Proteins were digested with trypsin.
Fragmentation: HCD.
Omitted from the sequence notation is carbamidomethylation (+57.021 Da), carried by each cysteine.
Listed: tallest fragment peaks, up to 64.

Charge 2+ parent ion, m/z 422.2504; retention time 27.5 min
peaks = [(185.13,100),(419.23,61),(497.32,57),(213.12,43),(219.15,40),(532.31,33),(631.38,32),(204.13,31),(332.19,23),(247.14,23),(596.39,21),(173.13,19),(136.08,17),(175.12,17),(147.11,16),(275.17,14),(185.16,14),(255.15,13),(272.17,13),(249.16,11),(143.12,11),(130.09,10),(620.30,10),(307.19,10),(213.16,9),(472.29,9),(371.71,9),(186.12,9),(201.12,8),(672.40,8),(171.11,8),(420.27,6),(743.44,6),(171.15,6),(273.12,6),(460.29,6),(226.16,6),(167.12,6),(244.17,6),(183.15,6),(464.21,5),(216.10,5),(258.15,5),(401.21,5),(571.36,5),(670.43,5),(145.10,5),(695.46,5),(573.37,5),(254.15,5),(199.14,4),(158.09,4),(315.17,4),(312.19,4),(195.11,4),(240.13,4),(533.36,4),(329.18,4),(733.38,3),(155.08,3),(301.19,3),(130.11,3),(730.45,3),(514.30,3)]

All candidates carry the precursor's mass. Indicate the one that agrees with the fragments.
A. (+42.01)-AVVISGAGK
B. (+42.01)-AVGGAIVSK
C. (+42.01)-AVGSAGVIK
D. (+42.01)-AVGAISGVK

Answer: A
Matched b and y ion counts: 10 for A, 4 for B, 5 for C and 4 for D.

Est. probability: 0.99
Peak assignments: 130.09: y1-NH3 | 147.11: y1 | 171.15: int. VV-CO | 173.13: int. IS-CO | 185.13: a2 | 185.16: int. VI-CO | 186.12: y2-H2O | 195.11: b2-H2O | 199.14: int. VV | 201.12: int. IS | 204.13: y2 | 213.12: b2 | 213.16: int. VI | 216.10: int. SGA | 258.15: y3-NH3 | 273.12: int. SGAG | 275.17: y3 | 307.19: y7-H2O²⁺ | 312.19: b3 | 315.17: y4-NH3 | 329.18: int. ISGA | 332.19: y4 | 401.21: y5-H2O | 419.23: y5 | 514.30: y6-H2O | 532.31: y6 | 631.38: y7 | 730.45: y8